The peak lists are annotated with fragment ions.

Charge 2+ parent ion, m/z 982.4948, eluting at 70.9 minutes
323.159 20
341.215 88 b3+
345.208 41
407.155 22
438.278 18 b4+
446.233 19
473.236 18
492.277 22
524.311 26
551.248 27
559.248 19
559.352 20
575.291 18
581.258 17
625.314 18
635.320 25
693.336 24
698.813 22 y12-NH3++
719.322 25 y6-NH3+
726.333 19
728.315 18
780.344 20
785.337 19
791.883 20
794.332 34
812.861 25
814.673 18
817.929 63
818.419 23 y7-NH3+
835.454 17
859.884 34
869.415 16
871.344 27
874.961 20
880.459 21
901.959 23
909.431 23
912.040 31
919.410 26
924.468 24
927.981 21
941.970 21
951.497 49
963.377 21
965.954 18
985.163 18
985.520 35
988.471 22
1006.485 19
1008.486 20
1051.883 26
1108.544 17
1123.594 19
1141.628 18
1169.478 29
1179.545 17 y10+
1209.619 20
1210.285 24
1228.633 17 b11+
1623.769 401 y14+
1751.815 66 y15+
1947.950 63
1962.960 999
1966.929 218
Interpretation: VLQPLSM(ox)TENVNNFDVK
Match confidence: 0.90
Mods: oxidation on M7
Chemical formula: C85H138N22O29S
Calculated mass: 1962.9721 Da
Error: +1.5 ppm
Protein's organism: Flavobacterium johnsoniae

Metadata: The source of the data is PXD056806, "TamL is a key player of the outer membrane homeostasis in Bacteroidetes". The sample analysed here came from Flavobacterium johnsoniae. The sample: medium: CYE medium. The protease used was trypsin. What were the spectra measured on? timsTOF Pro.